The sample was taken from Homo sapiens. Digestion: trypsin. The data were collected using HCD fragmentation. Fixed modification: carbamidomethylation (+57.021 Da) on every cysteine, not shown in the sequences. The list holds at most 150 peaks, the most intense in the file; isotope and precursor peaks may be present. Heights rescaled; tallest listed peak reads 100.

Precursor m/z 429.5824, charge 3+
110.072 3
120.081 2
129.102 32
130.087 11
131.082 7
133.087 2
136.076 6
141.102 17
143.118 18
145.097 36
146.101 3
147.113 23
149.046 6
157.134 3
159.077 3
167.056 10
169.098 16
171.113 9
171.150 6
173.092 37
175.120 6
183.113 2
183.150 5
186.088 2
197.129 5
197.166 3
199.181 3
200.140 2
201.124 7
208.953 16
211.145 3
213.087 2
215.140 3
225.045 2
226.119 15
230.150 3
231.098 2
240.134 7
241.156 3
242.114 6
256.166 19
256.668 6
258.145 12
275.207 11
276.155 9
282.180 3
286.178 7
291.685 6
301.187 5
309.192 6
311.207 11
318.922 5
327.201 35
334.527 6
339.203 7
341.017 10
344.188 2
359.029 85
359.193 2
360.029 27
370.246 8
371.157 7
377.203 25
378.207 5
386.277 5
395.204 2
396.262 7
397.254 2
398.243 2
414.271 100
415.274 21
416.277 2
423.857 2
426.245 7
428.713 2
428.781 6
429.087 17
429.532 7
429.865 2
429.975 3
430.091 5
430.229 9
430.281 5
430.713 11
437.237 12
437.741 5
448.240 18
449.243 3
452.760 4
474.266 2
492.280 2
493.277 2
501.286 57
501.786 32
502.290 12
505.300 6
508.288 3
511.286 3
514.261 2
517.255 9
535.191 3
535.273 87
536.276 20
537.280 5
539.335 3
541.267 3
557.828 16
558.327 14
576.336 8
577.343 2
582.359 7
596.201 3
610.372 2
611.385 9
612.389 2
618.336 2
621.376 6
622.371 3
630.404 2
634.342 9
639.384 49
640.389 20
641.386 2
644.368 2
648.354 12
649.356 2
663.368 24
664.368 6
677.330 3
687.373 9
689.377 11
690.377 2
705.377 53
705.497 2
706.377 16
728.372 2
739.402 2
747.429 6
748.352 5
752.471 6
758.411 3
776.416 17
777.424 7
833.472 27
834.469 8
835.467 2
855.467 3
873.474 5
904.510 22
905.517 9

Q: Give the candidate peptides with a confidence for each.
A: KTALPAGLSATEK
Conf.: 0.99

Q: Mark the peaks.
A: 129.102 -> y1-H2O, 130.087 -> y1-NH3, 131.082 -> int. SA-CO, 141.102 -> int. PA-CO, 143.118 -> int. GL-CO, 145.097 -> int. TA-CO, 146.101 -> int. TA-CO M+1, 147.113 -> y1, 159.077 -> int. SA, 169.098 -> int. PA, 171.113 -> int. GL, 173.092 -> int. TA, 183.113 -> int. LS-H2O, 183.150 -> int. LP-CO, 201.124 -> int. LS, 211.145 -> int. LP, 213.087 -> int. TE-H2O, 226.119 -> int. PAG, 230.150 -> b2, 231.098 -> int. TE, 256.166 -> b5 2+, 256.668 -> b5 2+ M+1, 258.145 -> y2-H2O, 276.155 -> y2, 282.180 -> int. ALP, 286.178 -> int. TAL, 291.685 -> b6 2+, 301.187 -> b3, 339.203 -> int. LPAG, 344.188 -> y7-H2O 2+, 359.193 -> y3-H2O, 377.203 -> y3, 378.207 -> y3 M+1, 386.277 -> a4, 396.262 -> b4-H2O, 414.271 -> b4, 415.274 -> b4 M+1, 416.277 -> b4 M+2, 430.229 -> y4-H2O, 437.237 -> y9 2+, 437.741 -> y9 2+ M+1, 448.240 -> y4, 449.243 -> y4 M+1, 535.273 -> y5, 536.276 -> y5 M+1, 537.280 -> y5 M+2, 582.359 -> b6, 611.385 -> a7, 612.389 -> a7 M+1, 621.376 -> b7-H2O, 639.384 -> b7, 640.389 -> b7 M+1, 648.354 -> y6, 649.356 -> y6 M+1, 687.373 -> y7-H2O, 705.377 -> y7, 706.377 -> y7 M+1, 752.471 -> b8, 758.411 -> y8-H2O, 776.416 -> y8, 777.424 -> y8 M+1, 855.467 -> y9-H2O, 873.474 -> y9

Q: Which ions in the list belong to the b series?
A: b2, b3, b4, b5, b6, b7 and b8.